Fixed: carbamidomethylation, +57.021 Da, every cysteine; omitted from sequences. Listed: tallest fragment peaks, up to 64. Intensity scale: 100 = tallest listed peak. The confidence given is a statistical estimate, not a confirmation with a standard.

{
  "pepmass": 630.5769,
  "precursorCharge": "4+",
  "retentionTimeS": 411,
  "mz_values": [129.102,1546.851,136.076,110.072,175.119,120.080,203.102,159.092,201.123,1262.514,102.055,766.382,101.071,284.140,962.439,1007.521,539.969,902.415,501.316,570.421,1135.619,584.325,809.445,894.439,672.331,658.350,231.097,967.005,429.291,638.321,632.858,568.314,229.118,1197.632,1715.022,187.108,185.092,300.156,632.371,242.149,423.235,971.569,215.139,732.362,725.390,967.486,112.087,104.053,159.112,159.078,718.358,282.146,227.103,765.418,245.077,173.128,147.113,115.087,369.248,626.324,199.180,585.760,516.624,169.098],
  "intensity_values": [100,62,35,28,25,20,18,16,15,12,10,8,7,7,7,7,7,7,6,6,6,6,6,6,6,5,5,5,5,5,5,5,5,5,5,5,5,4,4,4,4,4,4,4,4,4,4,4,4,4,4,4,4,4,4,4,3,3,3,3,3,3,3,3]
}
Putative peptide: TEKDLAEDAPWKKIQQNTFTR
Chance of being right: 0.99
Other contenders: nothing close
Calculated monoisotopic mass: 2518.2816 Da; Precursor error: -1.2 ppm; Share of listed intensity explained: 43%; Neutral mass: 2518.278 Da
Peak labels:
| m/z | ion |
|---|---|
| 101.07 | Imm-Q |
| 102.06 | Imm-E |
| 112.09 | Imm-R-NH3 |
| 120.08 | Imm-F |
| 159.09 | Imm-W |
| 175.12 | y1+ |
| 203.10 | a2+ |
| 231.10 | b2+ |
| 300.16 | internal-DLA |
| 423.24 | y3+ |
| 539.97 | y13+++ |
| 568.31 | y9++ |
| 626.32 | precursor-NH3++++ |
| 632.37 | y10++ |
| 638.32 | y5+ |
| 658.35 | b6+ |
| 725.39 | y11++ |
| 765.42 | y12-NH3++ |
| 766.38 | y6+ |
| 809.45 | y13++ |
| 894.44 | y7+ |
| 902.42 | b8+ |
| 967.01 | y16++ |
| 1007.52 | y8+ |
| 1135.62 | y9+ |
| 1546.85 | y12+ |

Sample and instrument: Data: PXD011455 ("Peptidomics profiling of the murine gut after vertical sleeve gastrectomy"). The origin of the sample is Mus musculus. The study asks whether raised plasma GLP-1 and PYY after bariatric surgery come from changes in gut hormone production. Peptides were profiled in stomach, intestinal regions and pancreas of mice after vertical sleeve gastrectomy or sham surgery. The sample: extract: 80% acetonitrile supernatant, HLB solid phase extraction, reduced and alkylated peptides. The peptides were measured without protease digestion. Data acquired on Q Exactive.